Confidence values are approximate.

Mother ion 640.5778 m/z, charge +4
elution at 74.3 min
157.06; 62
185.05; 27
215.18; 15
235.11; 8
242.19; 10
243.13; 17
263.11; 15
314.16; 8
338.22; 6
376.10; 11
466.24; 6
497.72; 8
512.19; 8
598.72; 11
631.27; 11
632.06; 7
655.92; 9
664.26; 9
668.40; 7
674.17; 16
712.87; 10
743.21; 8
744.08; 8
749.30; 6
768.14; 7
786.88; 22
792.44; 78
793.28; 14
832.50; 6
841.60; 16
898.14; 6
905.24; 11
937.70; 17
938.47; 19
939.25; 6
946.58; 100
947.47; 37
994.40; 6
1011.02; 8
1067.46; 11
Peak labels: 338.22 y2 +YR, 466.24 y3 +Q, 743.21 y5 +NY, 994.40 y7 +NH, 497.72 y7^2, 598.72 y9^2 +SD, 712.87 y11^2 +DL, 841.60 y13^2 +EQ, 898.14 y14^2 +L, 946.58 y15^2 +P, 1067.46 y17^2 +LK, 792.44 y19^3 +EI, 185.05 b2 +AI, 314.16 b3 +E, 668.40 b6 +ILK, 937.70 y15-18^2, 157.06 a2 or y1-18, 674.17 y16^3 or b12-17^2
Putative peptide: AIEILKPLEQDLSDNHNYQYR, high, 99%
Modifications: none; Molecular formula: C113H175N31O37; Mass error: +2.2 ppm; Cleavages seen: 12 of 20; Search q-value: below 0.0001; Protein: Tetratricopeptide repeat protein (HMPREF0389_01253, D6GT16); Position in protein: 89-109; Residues the ladder does not order: A1-I2, L5-K6, E9-Q10, D11-L12, S13-D14, N15-H16, N17-Y18, Y20-R21

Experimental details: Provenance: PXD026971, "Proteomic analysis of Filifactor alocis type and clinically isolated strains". The material is from Filifactor alocis. Plate-grown cells (FAA, anaerobic, 3 days) suspended in PBS, digested with PreOmics iST kit; nano-LC C18 (EASY-Spray) 110 min gradient, Orbitrap Fusion DDA, HCD ion trap MS/MS; pooled reference sample for Progenesis label-free quantification. Sample conditions: material: cells; medium: fastidious anaerobe agar; time: 3 days; extract: tryptic digest (PreOmics iST). Digestion: trypsin. The measurements used Orbitrap Fusion as the mass spectrometer and HCD for fragmentation. Fragment tolerance: 0.5 m/z.